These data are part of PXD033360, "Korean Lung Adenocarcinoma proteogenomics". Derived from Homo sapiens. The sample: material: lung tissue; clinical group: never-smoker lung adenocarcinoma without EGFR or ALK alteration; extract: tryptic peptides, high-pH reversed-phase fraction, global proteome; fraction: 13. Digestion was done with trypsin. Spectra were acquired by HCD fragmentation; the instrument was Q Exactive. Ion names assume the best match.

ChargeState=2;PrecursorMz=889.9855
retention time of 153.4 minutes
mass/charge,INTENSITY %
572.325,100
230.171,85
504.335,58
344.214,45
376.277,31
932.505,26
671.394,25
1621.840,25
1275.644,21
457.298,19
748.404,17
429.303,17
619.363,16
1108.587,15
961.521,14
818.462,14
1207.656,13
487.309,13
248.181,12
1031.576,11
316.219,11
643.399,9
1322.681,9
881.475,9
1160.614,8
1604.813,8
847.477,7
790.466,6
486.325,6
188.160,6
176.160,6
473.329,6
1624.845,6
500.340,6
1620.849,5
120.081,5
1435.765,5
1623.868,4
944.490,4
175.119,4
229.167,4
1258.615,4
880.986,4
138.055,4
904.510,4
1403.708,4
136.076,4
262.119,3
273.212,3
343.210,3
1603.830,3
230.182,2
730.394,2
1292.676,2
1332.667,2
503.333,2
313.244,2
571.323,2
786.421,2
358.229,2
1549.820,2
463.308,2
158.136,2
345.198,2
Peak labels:
120.081,Imm-F
230.171,tag ion
262.119,internal FN
316.219,a(1)+
344.214,b(1)+
376.277,y(1)+
429.303,a(2)+
457.298,b(2)+
486.325,y(2)-H2O+
487.309,y(2)-NH3+
504.335,y(2)+
572.325,b(3)+
619.363,y(3)+
643.399,a(4)+
671.394,b(4)+
730.394,y(4)-H2O+
748.404,y(4)+
790.466,a(5)+
818.462,b(5)+
847.477,y(5)+
880.986,prec-H2O++
881.475,prec-NH3++
904.510,a(6)+
932.505,b(6)+
944.490,y(6)-NH3+
961.521,y(6)+
1031.576,b(7)+
1108.587,y(7)+
1160.614,b(8)+
1207.656,y(8)+
1258.615,b(9)-NH3+
1275.644,b(9)+
1322.681,y(9)+
1403.708,b(10)+
1435.765,y(10)+
What it could be:
- (+229.16)-NIDVFNVEDQK(+229.16) - high, 99%
Modified residues: a TMT 6/10/11-plex tag on the N-terminus and a TMT 6/10/11-plex tag on K11
Theoretical neutral mass: 1777.9616 Da
Precursor mass error: -2.9 ppm
Matched intensity: 83%
Protein's organism: Homo sapiens
Precursor neutral mass: 1777.956 Da
Order not shown by the fragments: none